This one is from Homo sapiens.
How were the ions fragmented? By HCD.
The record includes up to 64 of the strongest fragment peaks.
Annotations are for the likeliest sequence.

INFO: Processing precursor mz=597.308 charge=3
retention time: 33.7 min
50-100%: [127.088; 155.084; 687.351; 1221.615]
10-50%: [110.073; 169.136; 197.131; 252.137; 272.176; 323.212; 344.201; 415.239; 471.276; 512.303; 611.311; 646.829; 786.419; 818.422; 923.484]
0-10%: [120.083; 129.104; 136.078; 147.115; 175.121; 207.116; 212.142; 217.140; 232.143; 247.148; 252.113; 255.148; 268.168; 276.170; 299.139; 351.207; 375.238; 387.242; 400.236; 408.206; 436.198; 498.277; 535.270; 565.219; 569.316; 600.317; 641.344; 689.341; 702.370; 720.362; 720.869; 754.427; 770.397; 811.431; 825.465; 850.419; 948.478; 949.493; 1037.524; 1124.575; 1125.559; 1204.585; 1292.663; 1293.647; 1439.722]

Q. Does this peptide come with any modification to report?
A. No, there is none to report.

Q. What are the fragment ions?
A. 175.121 y1 +R, 272.176 y2 +P, 400.236 y3 +Q, 471.276 y4 +A, 600.317 y5 +E, 687.351 y6 +S, 786.419 y7 +V, 923.484 y8 +H, 1037.524 y9 +N, 1221.615 y11 +PS, 611.311 y11++, 646.829 y12++ +A, 1439.722 y13 +F, 720.362 y13++, 818.422 y15++ +PV, 155.084 b2 +GP, 252.137 b3 +P, 351.207 b4 +V, 498.277 b5 +F, 569.316 b6 +A, 255.148 y2-NH3, 1204.585 y11-NH3, 850.419 b9-NH3, 127.088 a2, 323.212 a4, 169.136 int. PV-CO, 197.131 int. PV, 247.148 int. VF, 252.113 int. NH, 299.139 int. PSN, 344.201 int. PVF, 415.239 int. PVFA, 436.198 int. PSNH, 535.270 int. PSNHV, 110.073 imm(H), 120.083 imm(F), 720.869 y13++ isotope

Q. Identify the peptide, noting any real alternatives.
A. GPPVFAPSNHVSEAQPR (confident)

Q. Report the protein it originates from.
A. Pleckstrin homology domain-containing family O member 2 (PLEKHO2, Q8TD55), residues 181 to 197.